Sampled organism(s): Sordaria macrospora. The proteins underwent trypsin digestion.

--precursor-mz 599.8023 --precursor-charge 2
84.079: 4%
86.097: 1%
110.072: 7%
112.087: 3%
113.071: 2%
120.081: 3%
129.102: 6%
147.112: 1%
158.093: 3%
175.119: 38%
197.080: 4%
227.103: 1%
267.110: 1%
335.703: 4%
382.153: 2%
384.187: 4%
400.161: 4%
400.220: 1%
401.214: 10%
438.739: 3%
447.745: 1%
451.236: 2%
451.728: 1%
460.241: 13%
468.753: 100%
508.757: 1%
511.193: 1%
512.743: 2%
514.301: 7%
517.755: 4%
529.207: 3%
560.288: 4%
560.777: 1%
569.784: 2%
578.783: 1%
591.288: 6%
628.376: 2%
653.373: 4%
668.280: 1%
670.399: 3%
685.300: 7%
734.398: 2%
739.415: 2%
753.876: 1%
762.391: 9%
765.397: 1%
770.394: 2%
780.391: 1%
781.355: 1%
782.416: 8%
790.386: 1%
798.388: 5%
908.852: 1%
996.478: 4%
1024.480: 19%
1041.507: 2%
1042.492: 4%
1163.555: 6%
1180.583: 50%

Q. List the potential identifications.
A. FDHERIPER (99%)

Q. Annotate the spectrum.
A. 86.097 is Imm-L/I; 110.072 is Imm-H; 112.087 is Imm-R-NH3; 120.081 is Imm-F; 158.093 is y1-NH3; 175.119 is y1; 227.103 is PE internal; 267.110 is HE internal; 335.703 is y5²⁺; 382.153 is b3-H2O; 384.187 is y3-NH3; 400.161 is b3; 400.220 is y6²⁺; 401.214 is y3; 460.241 is y7-NH3²⁺; 468.753 is y7²⁺; 511.193 is b4-H2O; 512.743 is b8²⁺; 514.301 is y4; 517.755 is y8-NH3²⁺; 529.207 is b4; 591.288 is parent-NH3²⁺; 653.373 is y5-NH3; 668.280 is b5-NH3; 670.399 is y5; 685.300 is b5; 770.394 is a6; 781.355 is b6-NH3; 782.416 is y6-NH3; 798.388 is b6; 1024.480 is b8

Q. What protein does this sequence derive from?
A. Catalase (SMACR_04557, A0A8S8ZIV8), residues 110 to 118 (other genes whose proteins hold it: 1).

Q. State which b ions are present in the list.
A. b3, b4, b5, b6 and b8.

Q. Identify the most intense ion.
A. Assignment for m/z 468.753: y7²⁺, i.e. the last 7 residues (HERIPER), charge 2+.